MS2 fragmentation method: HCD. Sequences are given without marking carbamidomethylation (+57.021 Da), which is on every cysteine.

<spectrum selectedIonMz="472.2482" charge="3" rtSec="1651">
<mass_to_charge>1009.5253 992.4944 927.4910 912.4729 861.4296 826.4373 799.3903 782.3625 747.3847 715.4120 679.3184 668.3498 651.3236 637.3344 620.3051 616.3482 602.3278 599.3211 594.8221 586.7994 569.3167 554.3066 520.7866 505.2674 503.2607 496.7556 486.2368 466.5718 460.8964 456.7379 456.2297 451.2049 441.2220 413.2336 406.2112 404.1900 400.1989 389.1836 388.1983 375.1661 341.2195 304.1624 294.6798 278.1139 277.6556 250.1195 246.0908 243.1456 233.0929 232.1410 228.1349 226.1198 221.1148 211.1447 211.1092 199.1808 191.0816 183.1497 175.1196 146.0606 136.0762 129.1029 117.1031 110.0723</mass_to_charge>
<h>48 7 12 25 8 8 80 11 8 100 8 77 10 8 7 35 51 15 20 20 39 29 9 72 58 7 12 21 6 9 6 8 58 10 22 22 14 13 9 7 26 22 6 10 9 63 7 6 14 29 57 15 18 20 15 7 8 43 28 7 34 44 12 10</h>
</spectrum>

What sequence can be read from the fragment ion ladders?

Given a precursor m/z of 472.2482 and a charge of 3+, the neutral mass equals 1413.723 Da.

Start at 19.018 (water plus a proton) and follow the y series from the C-terminus:
y1 175.1196: +156.1018 = R
y2 304.1624: +129.0428 = E
y3 441.2220: +137.0596 = H
y4 554.3066: +113.0846 = L/I
y5 668.3498: +114.0432 = N
y6 799.3903: +131.0405 = M
y7 912.4729: +113.0826 = L/I
y8 1009.5253: +97.0524 = P
The gap from the last y ion to the whole peptide (MH+) is 405.20, which corresponds to a gap that this step does not resolve

b series (read from the N-terminus; start 1.007, a proton):
b2 243.1456: +242.1383 = possibly E + L/I, or K + N
b3 406.2112: +163.0656 = Y
b4 503.2607: +97.0495 = P
b5 616.3482: +113.0875 = L/I
b6 747.3847: +131.0365 = M
b7 861.4296: +114.0449 = N

Reading, N- to C-terminus: <gap 242.1383>YPLMNLHER (unresolved stretches are given as masses). I and L are not distinguished.

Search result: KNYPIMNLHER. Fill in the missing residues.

242.1383 Da is KN, whose residues add up to 242.138.
Calculated mass 1413.719 Da; observed 1413.723 Da.

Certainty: very high
Fragment matches:
175.1196  y1
304.1624  y2
441.2220  y3
221.1148  y3++
554.3066  y4
277.6556  y4++
668.3498  y5
799.3903  y6
400.1989  y6++
912.4729  y7
456.7379  y7++
1009.5253  y8
505.2674  y8++
586.7994  y9++
243.1456  b2
406.2112  b3
503.2607  b4
616.3482  b5
747.3847  b6
861.4296  b7
651.3236  y5-NH3
782.3625  y6-NH3
992.4944  y8-NH3
496.7556  y8-NH3++
226.1198  b2-NH3
388.1983  b3-H2O
389.1836  b3-NH3
486.2368  b4-NH3
599.3211  b5-NH3
466.5718  parent-NH3+++
183.1497  PI-CO internal
211.1447  PI internal
228.1349  NL internal
246.0908  MN internal
250.1195  NY-CO internal
278.1139  NY internal
375.1661  NYP internal
456.2297  PIMN internal
569.3167  PIMNL internal
110.0723  immonium H
136.0762  immonium Y